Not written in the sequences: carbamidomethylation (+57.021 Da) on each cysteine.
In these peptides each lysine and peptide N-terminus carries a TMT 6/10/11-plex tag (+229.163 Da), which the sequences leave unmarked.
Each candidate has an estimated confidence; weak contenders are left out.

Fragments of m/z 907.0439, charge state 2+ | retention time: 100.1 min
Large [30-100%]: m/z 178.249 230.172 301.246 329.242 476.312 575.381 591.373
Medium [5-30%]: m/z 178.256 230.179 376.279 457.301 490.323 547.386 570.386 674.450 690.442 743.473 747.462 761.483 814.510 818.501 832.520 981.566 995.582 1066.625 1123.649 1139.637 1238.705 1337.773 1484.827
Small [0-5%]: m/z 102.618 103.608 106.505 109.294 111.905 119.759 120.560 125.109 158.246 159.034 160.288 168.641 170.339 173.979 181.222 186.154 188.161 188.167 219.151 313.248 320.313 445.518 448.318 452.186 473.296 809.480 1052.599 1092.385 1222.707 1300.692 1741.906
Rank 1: VFVVSAYAGVTNK, probability 0.99
Molecular formula: C79[13C]8H139N17[15N]2O22 | Error: +10.0 ppm | Intensity explained: 78% | Observed mass: 1812.073 Da | Order taken from the database: none
Assignments: 230.17 -> cleaved tag, 476.31 -> b2+, 575.38 -> b3+, 329.24 -> b1+, 301.25 -> a1+, 591.37 -> y3+, 674.45 -> b4+, 761.48 -> b5+, 818.50 -> y6+, 376.28 -> y1+, 981.57 -> y7+, 747.46 -> y5+, 1139.64 -> y9+, 832.52 -> b6+, 547.39 -> a3+, 490.32 -> y2+, 1238.71 -> y10+, 814.51 -> b6-H2O+, 995.58 -> b7+, 1066.63 -> b8+, 1337.77 -> y11+, 690.44 -> y4+, 743.47 -> b5-H2O+, 1123.65 -> b9+, 1052.60 -> y8+, 448.32 -> a2+, 1222.71 -> b10+, 473.30 -> y2-NH3+

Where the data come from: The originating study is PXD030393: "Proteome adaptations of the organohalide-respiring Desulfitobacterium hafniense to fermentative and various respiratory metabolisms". Organism of origin: Desulfitobacterium hafniense DCB-2. The sample: strain: DCB-2; material: cells; extract: OFF-Gel peptide fraction; fraction: 12. The peptides result from digestion with trypsin. Fragmentation by HCD; spectra measured on Orbitrap Fusion Lumos.